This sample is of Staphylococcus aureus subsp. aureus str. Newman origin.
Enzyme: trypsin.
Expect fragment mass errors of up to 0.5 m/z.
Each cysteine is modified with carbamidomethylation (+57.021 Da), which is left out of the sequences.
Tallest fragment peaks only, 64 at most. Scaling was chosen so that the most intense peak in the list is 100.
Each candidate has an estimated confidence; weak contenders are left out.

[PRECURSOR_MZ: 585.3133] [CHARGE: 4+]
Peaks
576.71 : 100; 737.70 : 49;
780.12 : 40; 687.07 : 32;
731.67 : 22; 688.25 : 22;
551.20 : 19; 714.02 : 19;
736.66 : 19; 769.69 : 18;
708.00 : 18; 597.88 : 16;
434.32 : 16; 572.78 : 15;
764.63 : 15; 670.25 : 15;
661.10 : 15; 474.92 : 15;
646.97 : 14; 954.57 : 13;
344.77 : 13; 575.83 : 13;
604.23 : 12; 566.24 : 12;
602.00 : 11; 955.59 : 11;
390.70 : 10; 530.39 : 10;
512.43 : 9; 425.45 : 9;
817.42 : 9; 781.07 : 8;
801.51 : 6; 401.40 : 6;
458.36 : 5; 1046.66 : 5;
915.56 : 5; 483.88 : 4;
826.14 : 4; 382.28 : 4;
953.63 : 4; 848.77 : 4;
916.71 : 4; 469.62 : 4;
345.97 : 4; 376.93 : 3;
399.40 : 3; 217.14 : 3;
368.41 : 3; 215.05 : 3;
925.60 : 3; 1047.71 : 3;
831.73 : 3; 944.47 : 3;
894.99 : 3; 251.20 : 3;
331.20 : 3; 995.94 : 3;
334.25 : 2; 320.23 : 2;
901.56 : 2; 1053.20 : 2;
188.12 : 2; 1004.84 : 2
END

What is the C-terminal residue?
Lysine (K).

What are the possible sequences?
#1 KANSELHSVGLGVMNLHGYLAK: 0.99

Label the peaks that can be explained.
331.20 y3, 344.77 y6 2+, 390.70 b7 2+, 434.32 b8 2+, 483.88 b9 2+, 512.43 b10 2+, 530.39 b5, 551.20 y5, 566.24 y16 3+, 602.00 y11 2+, 646.97 b13 2+ or y18 3+, 670.25 y6-H2O or b19 3+, 687.07 y13 2+, 736.66 y14 2+, 737.70 y21 3+, 769.69 b15 2+, 780.12 y15 2+ or b7, 801.51 y7, 826.14 b16 2+, 915.56 y8

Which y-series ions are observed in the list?
y3, y5, y6, y7, y8, y11, y13, y14, y16 and y21.

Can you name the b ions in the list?
b5, b7, b8, b9, b10, b15 and b16.